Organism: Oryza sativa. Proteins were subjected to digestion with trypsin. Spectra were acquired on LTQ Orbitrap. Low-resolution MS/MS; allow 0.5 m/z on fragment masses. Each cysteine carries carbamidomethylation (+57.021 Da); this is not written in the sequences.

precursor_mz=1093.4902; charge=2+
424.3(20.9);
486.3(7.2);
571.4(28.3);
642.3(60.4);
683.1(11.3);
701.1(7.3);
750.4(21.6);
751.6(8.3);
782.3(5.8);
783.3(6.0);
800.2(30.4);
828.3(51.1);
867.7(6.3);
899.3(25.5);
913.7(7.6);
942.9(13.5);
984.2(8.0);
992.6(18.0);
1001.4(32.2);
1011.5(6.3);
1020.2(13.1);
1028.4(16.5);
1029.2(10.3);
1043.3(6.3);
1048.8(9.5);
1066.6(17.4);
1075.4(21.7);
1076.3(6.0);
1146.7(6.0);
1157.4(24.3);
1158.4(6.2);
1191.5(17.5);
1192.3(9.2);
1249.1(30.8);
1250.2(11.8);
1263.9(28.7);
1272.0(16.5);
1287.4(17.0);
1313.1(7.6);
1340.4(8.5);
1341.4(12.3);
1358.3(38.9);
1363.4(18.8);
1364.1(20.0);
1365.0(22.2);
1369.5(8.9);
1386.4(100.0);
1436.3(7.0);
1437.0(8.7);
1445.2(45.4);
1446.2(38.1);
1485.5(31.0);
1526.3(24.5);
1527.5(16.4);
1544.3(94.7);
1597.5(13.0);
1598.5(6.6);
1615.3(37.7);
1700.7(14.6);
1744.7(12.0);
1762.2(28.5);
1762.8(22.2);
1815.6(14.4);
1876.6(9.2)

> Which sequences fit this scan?
ALWDSQVNDEEAWAFNYK - 99%

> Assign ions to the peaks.
y(3)+ at 424.3, b(4)+ at 486.3, y(4)+ at 571.4, y(5)+ at 642.3, b(6)-H2O+ at 683.1, b(6)+ at 701.1, b(7)-H2O+ at 782.3, b(7)-NH3+ at 783.3, b(7)+ at 800.2, y(6)+ at 828.3, y(7)+ at 899.3, y(16)++ at 1001.4, y(8)+ at 1028.4, y(17)-H2O++ at 1048.8, y(9)+ at 1157.4, b(11)+ at 1287.4, b(12)-H2O+ at 1340.4, b(12)-NH3+ at 1341.4, b(12)+ at 1358.3, y(11)-NH3+ at 1369.5, y(11)+ at 1386.4, y(12)+ at 1485.5, b(13)+ at 1544.3, b(14)-H2O+ at 1597.5, b(14)+ at 1615.3, y(14)+ at 1700.7, b(15)-H2O+ at 1744.7, b(15)+ at 1762.8, y(15)+ at 1815.6, b(16)+ at 1876.6

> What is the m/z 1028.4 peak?
The peak at m/z 1028.4 comes from y(8)+, that is, the last 8 residues (EAWAFNYK), charge 1+.

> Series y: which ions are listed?
y3, y4, y5, y6, y7, y8, y9, y11, y12, y14, y15 and y16.